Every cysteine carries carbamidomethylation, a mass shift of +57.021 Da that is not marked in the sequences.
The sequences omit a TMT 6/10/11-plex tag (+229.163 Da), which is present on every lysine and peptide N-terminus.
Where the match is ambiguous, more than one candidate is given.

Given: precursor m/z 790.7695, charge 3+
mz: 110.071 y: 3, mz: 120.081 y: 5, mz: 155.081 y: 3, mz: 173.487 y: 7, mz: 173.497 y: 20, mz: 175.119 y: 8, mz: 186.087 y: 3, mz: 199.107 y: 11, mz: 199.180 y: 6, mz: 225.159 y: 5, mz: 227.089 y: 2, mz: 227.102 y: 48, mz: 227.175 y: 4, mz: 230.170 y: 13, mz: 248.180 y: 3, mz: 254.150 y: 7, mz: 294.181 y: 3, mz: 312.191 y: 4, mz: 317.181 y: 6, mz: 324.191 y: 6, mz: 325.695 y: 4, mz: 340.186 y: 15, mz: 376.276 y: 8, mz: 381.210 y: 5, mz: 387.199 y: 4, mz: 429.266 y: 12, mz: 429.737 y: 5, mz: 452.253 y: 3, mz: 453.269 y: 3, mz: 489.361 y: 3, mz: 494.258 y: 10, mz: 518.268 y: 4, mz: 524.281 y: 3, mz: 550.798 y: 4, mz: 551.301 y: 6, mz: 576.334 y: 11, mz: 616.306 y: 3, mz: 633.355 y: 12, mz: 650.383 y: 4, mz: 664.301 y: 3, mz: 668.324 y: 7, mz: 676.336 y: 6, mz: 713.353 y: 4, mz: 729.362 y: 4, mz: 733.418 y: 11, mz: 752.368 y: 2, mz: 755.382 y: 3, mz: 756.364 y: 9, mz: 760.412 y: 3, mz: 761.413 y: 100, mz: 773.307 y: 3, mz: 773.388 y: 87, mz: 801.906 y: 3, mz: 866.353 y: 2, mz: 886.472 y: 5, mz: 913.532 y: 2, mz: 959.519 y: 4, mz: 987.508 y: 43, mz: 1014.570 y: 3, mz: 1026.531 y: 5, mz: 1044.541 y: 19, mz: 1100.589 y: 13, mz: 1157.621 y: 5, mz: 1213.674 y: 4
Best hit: AQFGQPEILLGTIPGTGGTQR
Est. probability: 90%
Not ruled out: AQFGQPEILLTGIPGTGGTQR (prob. 5%)
The peaks leave doubt about the order of one residue pair.
Monoisotopic mass: 2369.2906 Da
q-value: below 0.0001
Neutral mass: 2369.287 Da
Labelled peaks for the first candidate: imm(F) = 120.081, int PG = 155.081, y1 = 175.119, int GQ = 186.087, int PE-CO = 199.107, int IL-CO = 199.180, int PE = 227.102, int IL = 227.175, cleaved tag = 230.170, int TIP-H2O = 294.181, int TIP = 312.191, int PEI = 340.186, y8(2+) = 387.199, b2 = 429.266, int PEIL = 453.269, y5 = 518.268, b3 = 576.334, b4 = 633.355, y7 = 676.336, a5 = 733.418, y8-H2O = 755.382, y8-NH3 = 756.364, b5 = 761.413, y8 = 773.388, y9 = 886.472, a7 = 959.519, b7 = 987.508, y11-H2O = 1026.531, y11 = 1044.541, b8 = 1100.589, y12 = 1157.621, b9 = 1213.674

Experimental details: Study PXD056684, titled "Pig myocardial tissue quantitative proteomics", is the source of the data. This one is from Sus scrofa domesticus. Sample details: strain: Large White; material: myocardial tissue. The protease here was trypsin. Spectra from Orbitrap Fusion, fragmentation method HCD.